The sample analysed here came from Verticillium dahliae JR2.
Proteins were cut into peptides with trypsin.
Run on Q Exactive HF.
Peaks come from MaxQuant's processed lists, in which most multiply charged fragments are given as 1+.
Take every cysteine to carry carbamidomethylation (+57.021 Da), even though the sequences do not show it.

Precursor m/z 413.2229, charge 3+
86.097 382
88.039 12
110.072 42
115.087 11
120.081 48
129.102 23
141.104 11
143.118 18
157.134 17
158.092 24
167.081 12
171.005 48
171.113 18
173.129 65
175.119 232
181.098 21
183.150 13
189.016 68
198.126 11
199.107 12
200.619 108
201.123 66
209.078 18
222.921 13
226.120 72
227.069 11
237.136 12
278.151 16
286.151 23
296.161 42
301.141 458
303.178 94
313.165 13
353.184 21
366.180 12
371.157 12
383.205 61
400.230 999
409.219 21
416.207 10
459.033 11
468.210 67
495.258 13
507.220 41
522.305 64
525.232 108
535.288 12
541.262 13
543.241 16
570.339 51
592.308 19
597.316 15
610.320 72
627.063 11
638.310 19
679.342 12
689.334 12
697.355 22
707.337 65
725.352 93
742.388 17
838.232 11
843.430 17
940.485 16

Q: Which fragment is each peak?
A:
- 175.12: y1 +R
- 303.18: y2 +Q
- 400.23: y3 +P
- 200.62: y3^2
- 570.34: y5 +GL
- 742.39: y7 +GD
- 843.43: y8 +T
- 940.49: y9 +P
- 201.12: b2 +LS
- 725.35: b8
- 158.09: y1-17
- 286.15: y2-17
- 383.21: y3-17
- 535.29: b6-18
- 707.34: b8-18
- 173.13: a2
- 697.36: a8
- 143.12: int. GL-28
- 171.11: int. GL
- 181.10: int. PT-18
- 199.11: int. PT
- 226.12: int. PQ
- 278.15: int. PPT-18
- 296.16: int. PPT
- 353.18: int. PPTG
- 371.16: int. PTGD
- 468.21: int. PPTGD
- 525.23: int. PPTGDG
- 541.26: int. PTGDGL
- 86.10: imm(L/I)
- 88.04: imm(D)

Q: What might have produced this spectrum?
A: LSPPTGDGLPQR
ID confidence: 0.99

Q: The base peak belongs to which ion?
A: The ion y3 gives the peak at m/z 400.230; it corresponds to the last 3 residues (PQR), charge 1+.

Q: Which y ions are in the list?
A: y1, y2, y3, y5, y7, y8 and y9.

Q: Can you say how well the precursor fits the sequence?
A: With a calculated m/z of 413.2227, the error comes to +0.5 ppm.